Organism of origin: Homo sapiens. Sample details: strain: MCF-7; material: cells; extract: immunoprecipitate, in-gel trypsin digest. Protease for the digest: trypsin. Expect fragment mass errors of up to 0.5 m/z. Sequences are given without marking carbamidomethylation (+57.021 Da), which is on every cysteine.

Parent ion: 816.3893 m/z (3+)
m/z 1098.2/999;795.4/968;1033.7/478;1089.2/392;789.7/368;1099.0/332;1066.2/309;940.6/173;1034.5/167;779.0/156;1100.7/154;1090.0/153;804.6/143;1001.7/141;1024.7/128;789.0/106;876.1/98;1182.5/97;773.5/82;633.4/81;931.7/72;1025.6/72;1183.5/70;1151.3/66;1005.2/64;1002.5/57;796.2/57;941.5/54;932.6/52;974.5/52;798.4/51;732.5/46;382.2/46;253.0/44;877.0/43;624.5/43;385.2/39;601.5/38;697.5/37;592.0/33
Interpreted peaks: {"385.2": "y3 +HTK", "732.5": "y6 +M[Oxidation]SI", "974.5": "y8 +QN", "1100.7": "b19++", "1151.3": "b20++ +T"}
Candidate: [Acetyl]-LLEGEESRLESGMQNM[Oxidation]SIHTK [very low, 25%] or [Acetyl]-LLEGEESRLESGM[Oxidation]QNMSIHTK [very low, 10%] or none of these [medium, 65%]
The site of the modification is ambiguous.
Observed mass: 2446.146 Da